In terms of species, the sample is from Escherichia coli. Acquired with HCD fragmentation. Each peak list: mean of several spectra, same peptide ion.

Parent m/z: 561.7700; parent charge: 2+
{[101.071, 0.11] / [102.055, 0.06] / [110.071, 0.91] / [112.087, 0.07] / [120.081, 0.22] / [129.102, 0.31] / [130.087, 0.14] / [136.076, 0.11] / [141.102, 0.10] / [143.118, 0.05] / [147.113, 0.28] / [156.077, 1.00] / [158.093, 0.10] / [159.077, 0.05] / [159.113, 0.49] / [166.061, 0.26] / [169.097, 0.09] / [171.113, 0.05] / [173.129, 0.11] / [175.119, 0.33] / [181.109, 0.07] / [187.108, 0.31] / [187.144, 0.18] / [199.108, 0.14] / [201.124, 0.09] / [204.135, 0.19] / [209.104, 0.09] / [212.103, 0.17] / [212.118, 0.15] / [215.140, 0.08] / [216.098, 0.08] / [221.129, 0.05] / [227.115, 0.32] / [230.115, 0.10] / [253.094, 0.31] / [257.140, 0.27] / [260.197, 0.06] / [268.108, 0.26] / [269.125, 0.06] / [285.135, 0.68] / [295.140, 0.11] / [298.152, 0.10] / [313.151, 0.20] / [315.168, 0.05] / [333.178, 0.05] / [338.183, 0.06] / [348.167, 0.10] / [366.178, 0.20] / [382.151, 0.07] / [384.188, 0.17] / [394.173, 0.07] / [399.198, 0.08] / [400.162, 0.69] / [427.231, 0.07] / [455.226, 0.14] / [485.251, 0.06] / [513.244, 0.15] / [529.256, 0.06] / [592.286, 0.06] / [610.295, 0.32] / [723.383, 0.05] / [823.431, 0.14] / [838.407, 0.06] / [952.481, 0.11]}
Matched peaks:
y1 +H: 156.077
y2 +A: 227.115
y3 +A: 298.152
y4 +T: 399.198
y7 +IPN: 723.383
y8 +D: 838.407
b2 +FH: 285.135
b3 +D: 400.162
b4 +I: 513.244
b5 +P: 610.295
y2-H2O: 209.104
b3-H2O: 382.151
b5-H2O: 592.286
a2: 257.140
a4: 485.251
internal PN: 212.103
internal NT: 216.098
internal HD: 253.094
internal PNT-H2O: 295.140
internal PNT: 313.151
internal HDI: 366.178
internal PNTA: 384.188
internal PNTAA: 455.226
H immonium: 110.071
F immonium: 120.081
Peptide: FHDIPNTAAH
Confidence in the match: 0.99
Elemental formula: C50H71N15O15
Calculated monoisotopic mass: 1121.5254 Da
Matched intensity: 56%
From protein: Orotidine 5'-phosphate decarboxylase (pyrF, P08244)
Residues: 74-83
Stretches of unproven order: F1-H2